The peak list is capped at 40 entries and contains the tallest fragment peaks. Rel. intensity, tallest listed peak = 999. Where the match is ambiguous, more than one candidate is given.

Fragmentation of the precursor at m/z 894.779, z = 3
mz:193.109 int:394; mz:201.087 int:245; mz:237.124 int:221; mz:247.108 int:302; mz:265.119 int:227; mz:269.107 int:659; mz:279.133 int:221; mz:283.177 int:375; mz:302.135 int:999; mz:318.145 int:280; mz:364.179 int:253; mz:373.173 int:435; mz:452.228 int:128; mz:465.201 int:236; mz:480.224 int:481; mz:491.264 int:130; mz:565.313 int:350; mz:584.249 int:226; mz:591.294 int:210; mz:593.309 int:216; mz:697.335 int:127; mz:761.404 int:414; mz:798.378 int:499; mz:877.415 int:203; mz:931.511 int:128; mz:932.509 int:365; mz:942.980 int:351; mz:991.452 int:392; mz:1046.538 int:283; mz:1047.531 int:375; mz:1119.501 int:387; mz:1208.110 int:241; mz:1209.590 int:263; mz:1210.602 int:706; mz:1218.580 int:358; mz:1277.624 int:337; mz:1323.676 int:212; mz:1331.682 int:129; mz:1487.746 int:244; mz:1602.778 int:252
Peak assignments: y7 = 877.415; y8 = 991.452; y9 = 1119.501; y10 = 1218.580; y13 = 1487.746; y14 = 1602.778; y17++ = 942.980; b2 = 269.107; b5 = 584.249; b6 = 697.335; b7 = 798.378; b3-H2O = 364.179; internal PGK = 283.177
Ranking:
  HMLSDLTPGKDGVIVQNMEDDVIR, 90%
Mods: none
Theoretical neutral mass: 2681.3153 Da
Cleavages seen: 10 of 23
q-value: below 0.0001
Species: Paracoccus denitrificans
Observed mass: 2681.315 Da
Order taken from the database: H1-M2, L3-D5, P8-K10, G12-I14, M18-R24
Another precursor seems to contribute: YTAELYDGIGLTEDVK/2 at m/z 893.94, with b2 = 265.119; b4 = 465.201; y7 = 761.404; y9 = 931.511; y10 = 1046.538

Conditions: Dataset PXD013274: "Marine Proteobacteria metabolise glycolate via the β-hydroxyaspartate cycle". Origin (species): Paracoccus denitrificans PD1222. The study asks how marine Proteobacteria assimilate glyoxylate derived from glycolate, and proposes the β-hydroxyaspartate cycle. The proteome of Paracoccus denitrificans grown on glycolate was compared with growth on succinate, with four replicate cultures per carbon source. The sample: strain: PD1222; material: cells; time: mid-exponential phase; extract: SDS lysate, tryptic peptides (SP3). Enzyme used for proteolysis: trypsin. Instrument used: Q Exactive.